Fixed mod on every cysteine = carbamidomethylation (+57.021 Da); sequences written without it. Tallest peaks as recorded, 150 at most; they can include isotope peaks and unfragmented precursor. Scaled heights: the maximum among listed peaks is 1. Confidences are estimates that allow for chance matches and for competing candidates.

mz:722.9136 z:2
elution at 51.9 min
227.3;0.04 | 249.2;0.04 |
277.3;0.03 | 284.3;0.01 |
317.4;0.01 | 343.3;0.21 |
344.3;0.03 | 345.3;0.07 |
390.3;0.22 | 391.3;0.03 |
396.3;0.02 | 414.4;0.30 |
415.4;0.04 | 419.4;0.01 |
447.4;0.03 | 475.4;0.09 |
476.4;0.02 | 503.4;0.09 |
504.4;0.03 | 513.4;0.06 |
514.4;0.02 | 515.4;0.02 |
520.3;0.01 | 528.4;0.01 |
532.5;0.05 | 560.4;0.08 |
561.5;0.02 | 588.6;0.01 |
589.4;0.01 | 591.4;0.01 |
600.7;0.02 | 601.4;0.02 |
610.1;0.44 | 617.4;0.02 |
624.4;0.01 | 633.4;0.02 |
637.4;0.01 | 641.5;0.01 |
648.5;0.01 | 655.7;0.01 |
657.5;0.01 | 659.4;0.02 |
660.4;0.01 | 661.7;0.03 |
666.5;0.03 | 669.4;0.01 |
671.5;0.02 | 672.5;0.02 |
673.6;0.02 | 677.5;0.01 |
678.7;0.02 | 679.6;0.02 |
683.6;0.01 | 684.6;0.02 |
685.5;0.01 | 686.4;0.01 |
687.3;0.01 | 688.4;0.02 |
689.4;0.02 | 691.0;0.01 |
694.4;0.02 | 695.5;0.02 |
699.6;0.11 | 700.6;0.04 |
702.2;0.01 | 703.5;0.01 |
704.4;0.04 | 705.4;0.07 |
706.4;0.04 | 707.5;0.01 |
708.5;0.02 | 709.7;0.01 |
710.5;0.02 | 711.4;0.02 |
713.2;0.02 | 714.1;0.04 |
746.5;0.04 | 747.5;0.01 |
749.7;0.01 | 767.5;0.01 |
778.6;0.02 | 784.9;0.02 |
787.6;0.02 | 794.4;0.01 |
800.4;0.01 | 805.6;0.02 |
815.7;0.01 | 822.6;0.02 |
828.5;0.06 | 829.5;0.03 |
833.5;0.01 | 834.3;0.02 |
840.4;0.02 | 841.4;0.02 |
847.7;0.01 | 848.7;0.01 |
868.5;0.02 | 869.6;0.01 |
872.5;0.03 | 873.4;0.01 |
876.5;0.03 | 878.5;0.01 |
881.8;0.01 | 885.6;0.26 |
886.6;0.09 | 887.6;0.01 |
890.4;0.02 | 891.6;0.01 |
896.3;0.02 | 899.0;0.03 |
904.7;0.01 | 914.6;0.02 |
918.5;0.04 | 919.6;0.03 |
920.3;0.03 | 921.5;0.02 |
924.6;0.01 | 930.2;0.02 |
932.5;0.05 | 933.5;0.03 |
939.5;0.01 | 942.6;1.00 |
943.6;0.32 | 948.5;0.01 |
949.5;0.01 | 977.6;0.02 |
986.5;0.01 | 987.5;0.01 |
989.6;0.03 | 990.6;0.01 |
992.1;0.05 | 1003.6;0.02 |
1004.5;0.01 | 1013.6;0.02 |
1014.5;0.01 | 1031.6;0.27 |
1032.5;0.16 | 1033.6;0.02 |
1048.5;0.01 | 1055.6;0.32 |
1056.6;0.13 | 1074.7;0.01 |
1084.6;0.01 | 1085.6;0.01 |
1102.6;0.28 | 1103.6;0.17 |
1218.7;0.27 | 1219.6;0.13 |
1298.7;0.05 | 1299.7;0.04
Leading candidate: LLYIGGEWVAPVK - 0.99
Calculated mass: 1443.8126 Da | Precursor error: +0.0 ppm | Bond coverage: 11 of 12 | Observed mass: 1443.813 Da | Order not shown by the fragments: P11-V12
Peak annotations: 227.3 is b2 | 343.3 is y3 | 390.3 is b3 | 391.3 is b3 isotope | 414.4 is y4 | 415.4 is y4 isotope | 475.4 is a4 | 503.4 is b4 | 504.4 is b4 isotope | 513.4 is y5 | 514.4 is y5 isotope | 532.5 is a5 | 560.4 is b5 | 561.5 is b5 isotope | 610.1 is y11^2 | 617.4 is b6 | 666.5 is y12^2 | 699.6 is y6 | 700.6 is y6 isotope | 714.1 is prec-H2O^2 | 746.5 is b7 | 747.5 is b7 isotope | 828.5 is y7 | 829.5 is y7 isotope | 885.6 is y8 | 886.6 is y8 isotope | 932.5 is b8 | 933.5 is b8 isotope | 942.6 is y9 | 943.6 is y9 isotope | 1031.6 is b9 | 1032.5 is b9 isotope | 1055.6 is y10 | 1056.6 is y10 isotope | 1102.6 is b10 | 1103.6 is b10 isotope | 1218.7 is y11 | 1219.6 is y11 isotope | 1298.7 is b12 | 1299.7 is b12 isotope

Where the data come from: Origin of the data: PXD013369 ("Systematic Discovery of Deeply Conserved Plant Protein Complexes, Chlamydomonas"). The analysed material came from Chlamydomonas reinhardtii. Sample conditions: run type: fraction series; material: whole cells; fraction: 50. Enzymatic digestion was performed using trypsin. These are CID spectra. Expect fragment mass errors of up to 0.5 m/z.